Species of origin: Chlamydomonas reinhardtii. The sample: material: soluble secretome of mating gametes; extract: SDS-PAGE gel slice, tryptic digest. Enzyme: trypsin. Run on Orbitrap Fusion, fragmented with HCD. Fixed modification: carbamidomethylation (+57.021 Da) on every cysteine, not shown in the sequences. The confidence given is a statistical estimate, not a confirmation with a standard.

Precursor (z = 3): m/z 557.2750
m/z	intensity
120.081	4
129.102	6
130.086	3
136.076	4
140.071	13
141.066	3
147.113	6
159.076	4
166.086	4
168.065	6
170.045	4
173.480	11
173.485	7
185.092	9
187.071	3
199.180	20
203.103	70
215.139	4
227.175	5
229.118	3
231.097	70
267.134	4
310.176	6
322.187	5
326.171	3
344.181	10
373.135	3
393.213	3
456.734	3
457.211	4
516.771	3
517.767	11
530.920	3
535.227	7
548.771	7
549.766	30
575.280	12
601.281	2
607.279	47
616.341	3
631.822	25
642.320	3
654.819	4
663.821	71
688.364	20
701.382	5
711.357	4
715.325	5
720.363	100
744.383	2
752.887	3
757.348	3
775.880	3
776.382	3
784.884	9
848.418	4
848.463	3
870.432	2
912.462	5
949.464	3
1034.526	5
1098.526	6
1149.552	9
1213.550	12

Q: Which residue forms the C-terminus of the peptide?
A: K, that is, lysine.

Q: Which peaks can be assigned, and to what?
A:
mz,ion
147.113,y1 +K
310.176,y2 +Y
457.211,y3 +M[Oxidation]
912.462,y7
456.734,y7^2
1098.526,y9 +GE
549.766,y9^2
1213.550,y10 +D
607.279,y10^2
663.821,y11^2 +I
720.363,y12^2 +I
784.884,y13^2 +E
231.097,b2 +TE
344.181,b3 +I
129.102,y1-H2O
130.086,y1-NH3
393.213,y3-CH4SO
848.463,y7-CH4SO
1034.526,y9-CH4SO
517.767,y9-CH4SO^2
1149.552,y10-CH4SO
575.280,y10-CH4SO^2
631.822,y11-CH4SO^2
654.819,y11-H2O^2
688.364,y12-CH4SO^2
711.357,y12-H2O^2
752.887,y13-CH4SO^2
775.880,y13-H2O^2
326.171,b3-H2O
203.103,a2
159.076,internal GE-CO
187.071,internal GE
199.180,internal II-CO
227.175,internal II
229.118,internal ID
373.135,internal DGEA
136.076,immonium Y
776.382,y13-H2O^2+i

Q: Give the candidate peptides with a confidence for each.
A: TEIIDGEALRDM[Oxidation]YK
Estimated confidence: 99%

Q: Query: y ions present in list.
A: y1, y2, y3, y7, y9, y10, y11, y12 and y13.

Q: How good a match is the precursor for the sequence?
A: The error is +0.2 ppm relative to the theoretical m/z of 557.2749.

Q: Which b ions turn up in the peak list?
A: b2 and b3.

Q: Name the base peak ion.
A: m/z 720.363 is identified as y12^2, representing the last 12 residues (IIDGEALRDMYK), charge 2+.